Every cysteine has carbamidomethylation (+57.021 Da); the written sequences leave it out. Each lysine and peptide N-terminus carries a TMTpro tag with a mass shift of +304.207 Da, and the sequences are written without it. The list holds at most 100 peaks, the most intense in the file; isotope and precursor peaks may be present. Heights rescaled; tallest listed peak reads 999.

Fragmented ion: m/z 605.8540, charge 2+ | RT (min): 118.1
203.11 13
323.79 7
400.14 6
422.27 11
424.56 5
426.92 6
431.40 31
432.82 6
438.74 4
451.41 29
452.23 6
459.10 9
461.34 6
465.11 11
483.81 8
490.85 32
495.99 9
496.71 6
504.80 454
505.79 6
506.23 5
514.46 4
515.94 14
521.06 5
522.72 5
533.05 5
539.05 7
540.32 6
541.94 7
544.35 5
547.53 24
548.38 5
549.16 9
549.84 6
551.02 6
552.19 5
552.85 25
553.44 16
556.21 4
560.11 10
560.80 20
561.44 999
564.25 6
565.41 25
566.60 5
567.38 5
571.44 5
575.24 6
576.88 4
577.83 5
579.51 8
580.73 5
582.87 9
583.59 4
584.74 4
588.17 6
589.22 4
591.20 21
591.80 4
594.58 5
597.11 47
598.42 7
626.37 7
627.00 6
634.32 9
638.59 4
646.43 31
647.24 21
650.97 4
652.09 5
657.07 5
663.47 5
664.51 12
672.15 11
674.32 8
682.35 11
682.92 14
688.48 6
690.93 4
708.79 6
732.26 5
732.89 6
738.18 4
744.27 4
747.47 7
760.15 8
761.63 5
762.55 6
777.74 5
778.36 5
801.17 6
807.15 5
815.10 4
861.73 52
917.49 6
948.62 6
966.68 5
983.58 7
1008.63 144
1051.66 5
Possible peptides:
1. EIVTNFLA (confidence 80%)
2. something else (confidence 20%)
Measured neutral mass: 1209.693 Da
Annotated peaks: 565.41 (y5), 566.60 (y5 isotope), 597.11 (precursor-H2O 2+), 861.73 (b5), 1008.63 (b6)

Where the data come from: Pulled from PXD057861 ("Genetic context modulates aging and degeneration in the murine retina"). The sample analysed here came from Mus musculus. Proteins were proteolysed with trypsin. Fragmentation was carried out by CID, with Orbitrap Eclipse as the instrument. Fragment tolerance: 0.5 m/z.